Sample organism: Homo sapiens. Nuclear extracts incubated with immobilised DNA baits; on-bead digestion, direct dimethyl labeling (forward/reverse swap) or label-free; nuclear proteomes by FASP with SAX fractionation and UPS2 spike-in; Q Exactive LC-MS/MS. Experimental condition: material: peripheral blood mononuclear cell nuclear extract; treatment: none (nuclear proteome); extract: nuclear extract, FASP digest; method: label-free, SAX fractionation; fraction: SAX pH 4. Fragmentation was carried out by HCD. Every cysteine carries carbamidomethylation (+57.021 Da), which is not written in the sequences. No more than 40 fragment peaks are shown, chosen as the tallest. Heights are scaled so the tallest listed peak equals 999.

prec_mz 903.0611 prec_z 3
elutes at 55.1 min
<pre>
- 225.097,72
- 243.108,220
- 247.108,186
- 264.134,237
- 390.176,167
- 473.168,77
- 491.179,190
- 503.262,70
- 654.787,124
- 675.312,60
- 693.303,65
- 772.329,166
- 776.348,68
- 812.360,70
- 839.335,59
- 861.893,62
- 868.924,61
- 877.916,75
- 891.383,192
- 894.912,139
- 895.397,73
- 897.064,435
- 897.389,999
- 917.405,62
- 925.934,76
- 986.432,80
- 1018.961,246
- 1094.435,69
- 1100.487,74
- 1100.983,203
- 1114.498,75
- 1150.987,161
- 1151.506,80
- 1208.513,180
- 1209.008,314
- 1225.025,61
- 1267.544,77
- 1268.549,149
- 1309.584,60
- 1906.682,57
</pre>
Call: QYDTYGEEGLKDGHQSSHGDIFSH (0.99)
Elemental formula: C116H163N33O43
Calculated mass: 2706.1583 Da
Bond coverage: 13 of 23
Protein match: DnaJ homolog subfamily B member 11 (DNAJB11, Q9UBS4)
Position in protein: 85-108
Order not fixed by the main ion series: Q1-Y2, D3-T4, G6-E7, E8-L10, K11-D12, G13-H14, G19-D20, S23-H24
Assignments: 897.39 p-NH3^3 | 897.06 p-H2O^3 | 1209.01 y22^2 13C | 1018.96 y19^2 | 264.13 a2 | 243.11 y2 | 491.18 b4-NH3 | 1208.51 y22^2 | 390.18 y3 | 1150.99 b21-NH3^2 | 654.79 y12^2 | 986.43 y9 | 1267.54 b11-NH3 | 925.93 y17^2 | 1114.50 y10 | 1100.49 y20^2 | 225.10 y2-H2O | 503.26 y4 | 812.36 y7 | 1094.44 b20-NH3^2 | 776.35 y14^2 | 917.41 y17-NH3^2 | 675.31 y6 | 839.34 b7-H2O